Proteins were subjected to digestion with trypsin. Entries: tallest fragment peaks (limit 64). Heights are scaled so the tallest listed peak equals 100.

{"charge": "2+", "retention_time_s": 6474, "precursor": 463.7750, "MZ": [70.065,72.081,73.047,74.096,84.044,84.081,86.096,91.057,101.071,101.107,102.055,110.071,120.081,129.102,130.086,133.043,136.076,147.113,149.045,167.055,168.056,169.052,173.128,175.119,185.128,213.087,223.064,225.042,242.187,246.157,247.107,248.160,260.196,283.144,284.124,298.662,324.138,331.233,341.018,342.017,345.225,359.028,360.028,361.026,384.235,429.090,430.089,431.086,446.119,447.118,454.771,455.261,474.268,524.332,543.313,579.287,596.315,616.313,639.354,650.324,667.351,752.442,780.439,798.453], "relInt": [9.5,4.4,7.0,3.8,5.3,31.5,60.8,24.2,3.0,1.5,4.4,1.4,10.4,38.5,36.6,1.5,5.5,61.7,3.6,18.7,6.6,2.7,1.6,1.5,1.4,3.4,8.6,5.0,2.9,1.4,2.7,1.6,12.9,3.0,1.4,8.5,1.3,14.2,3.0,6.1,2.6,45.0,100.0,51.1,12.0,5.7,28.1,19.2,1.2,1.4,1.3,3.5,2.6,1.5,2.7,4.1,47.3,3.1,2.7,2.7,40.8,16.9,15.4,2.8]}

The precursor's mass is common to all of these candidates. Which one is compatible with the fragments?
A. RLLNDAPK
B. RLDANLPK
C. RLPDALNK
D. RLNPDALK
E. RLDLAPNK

Option D. The b and y ions that match come to 2 for A, 2 for B, 2 for C, 9 for D and 2 for E.

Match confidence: 0.95
Ion assignments:
immonium P 70.065
immonium K-17 84.081
immonium L/I 86.096
immonium K 101.107
y_1-18 129.102
y_1-17 130.086
y_1 147.113
int. AL 185.128
int. PD 213.087
y_2-18 242.187
y_2 260.196
int. PDA 284.124
b_5^2+ 298.662
y_3 331.233
b_3 384.235
p-18^2+ 454.771
p-17^2+ 455.261
y_5 543.313
b_5-17 579.287
b_5 596.315
a_6 639.354
b_6-17 650.324
b_6 667.351
a_7 752.442
b_7 780.439